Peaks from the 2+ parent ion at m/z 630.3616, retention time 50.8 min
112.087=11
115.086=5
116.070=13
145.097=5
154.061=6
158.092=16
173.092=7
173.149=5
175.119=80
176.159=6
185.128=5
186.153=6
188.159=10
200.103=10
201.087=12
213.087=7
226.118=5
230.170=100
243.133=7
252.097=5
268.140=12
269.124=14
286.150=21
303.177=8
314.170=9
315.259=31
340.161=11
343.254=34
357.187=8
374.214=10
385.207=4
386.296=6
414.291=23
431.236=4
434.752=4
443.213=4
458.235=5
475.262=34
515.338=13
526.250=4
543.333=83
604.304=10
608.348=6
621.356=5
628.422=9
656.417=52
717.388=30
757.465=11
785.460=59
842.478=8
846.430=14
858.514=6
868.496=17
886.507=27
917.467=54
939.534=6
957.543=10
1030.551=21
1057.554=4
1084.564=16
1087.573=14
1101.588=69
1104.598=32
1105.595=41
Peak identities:
175.119	y1 +R
303.177	y2 +Q
374.214	y3 +A
475.262	y4 +T
604.304	y5 +E
717.388	y6 +I
846.430	y7 +E
917.467	y8 +A
343.254	b1 +[+229.1629]-L
414.291	b2 +A
543.333	b3 +E
656.417	b4 +I
785.460	b5 +E
886.507	b6 +T
957.543	b7 +A
158.092	y1-NH3
286.150	y2-NH3
357.187	y3-NH3
458.235	y4-NH3
868.496	b6-H2O
939.534	b7-H2O
315.259	a1
386.296	a2
515.338	a3
628.422	a4
757.465	a5
858.514	a6
621.356	prec-H2O^2+
145.097	internal TA-CO
173.092	internal TA
200.103	internal AQ
201.087	internal AE
243.133	internal EI
314.170	internal AEI
443.213	internal AEIE
112.087	R-NH3 immonium
230.170	tag ion
First choice: [+229.1629]-LAEIETAQR
Certainty: firm, 99%
Modified residues: a TMT 6/10/11-plex tag on the N-terminus
Share of listed intensity explained: 72%
Backbone bonds with an ion: 8 of 8
Measured neutral mass: 1258.709 Da
Order not shown by the fragments: none

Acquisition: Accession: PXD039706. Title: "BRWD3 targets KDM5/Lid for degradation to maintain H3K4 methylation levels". Origin (species): Drosophila melanogaster. The sample: material: embryos; time: 18-24 h after egg laying; extract: anti-HA immunoprecipitation; mixed conditions: BRWD3-HA IP and Oregon-R control IP, 3 replicates each. The peptides result from digestion with trypsin. The peptide ions were fragmented by HCD; the mass spectrometer was Orbitrap Fusion.